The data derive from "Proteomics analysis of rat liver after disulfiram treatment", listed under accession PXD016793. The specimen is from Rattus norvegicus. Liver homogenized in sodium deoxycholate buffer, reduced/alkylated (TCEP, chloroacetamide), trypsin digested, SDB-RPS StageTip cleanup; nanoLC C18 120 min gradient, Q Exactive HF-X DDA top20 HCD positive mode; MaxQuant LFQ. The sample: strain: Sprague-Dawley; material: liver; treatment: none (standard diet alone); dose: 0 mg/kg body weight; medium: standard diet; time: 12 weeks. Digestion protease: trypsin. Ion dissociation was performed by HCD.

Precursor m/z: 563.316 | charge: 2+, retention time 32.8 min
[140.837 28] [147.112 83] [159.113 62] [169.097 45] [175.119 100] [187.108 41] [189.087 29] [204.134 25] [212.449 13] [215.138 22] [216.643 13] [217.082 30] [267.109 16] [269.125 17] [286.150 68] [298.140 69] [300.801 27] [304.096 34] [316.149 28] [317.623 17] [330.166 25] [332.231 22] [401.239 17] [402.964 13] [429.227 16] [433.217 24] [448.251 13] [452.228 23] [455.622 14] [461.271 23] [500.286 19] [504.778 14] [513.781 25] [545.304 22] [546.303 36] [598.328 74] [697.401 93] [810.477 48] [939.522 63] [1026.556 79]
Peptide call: VSEIVHEGKK
Certainty: 0.99
Other contenders: none
Modifications: none; Formula: C49H84N14O16; Calculated mass: 1124.6190 Da; Explained intensity: 63%; Backbone bonds with an ion: 8 of 9; Protein match: Fatty acid-binding protein, liver (Fabp1, P02692); Taxon: Rattus norvegicus; Measured neutral mass: 1124.617 Da; Peptide ends: one end was not made by the enzyme
Peak identities:
| m/z | ion |
|---|---|
| 697.401 | y6 |
| 147.112 | y1 |
| 1026.556 | y9 |
| 598.328 | y5 |
| 298.140 | b3-H2O |
| 939.522 | y8 |
| 159.113 | a2 |
| 810.477 | y7 |
| 169.097 | b2-H2O |
| 187.108 | b2 |
| 217.082 | int(SE) |
| 189.087 | int(SE-CO) |
| 316.149 | b3 |
| 330.166 | int(SEI) |
| 513.781 | y9 2+ |
| 461.271 | y4 |
| 332.231 | y3 |
| 401.239 | a4 |
| 267.109 | int(HE) |
| 429.227 | b4 |
| 504.778 | y9-H2O 2+ |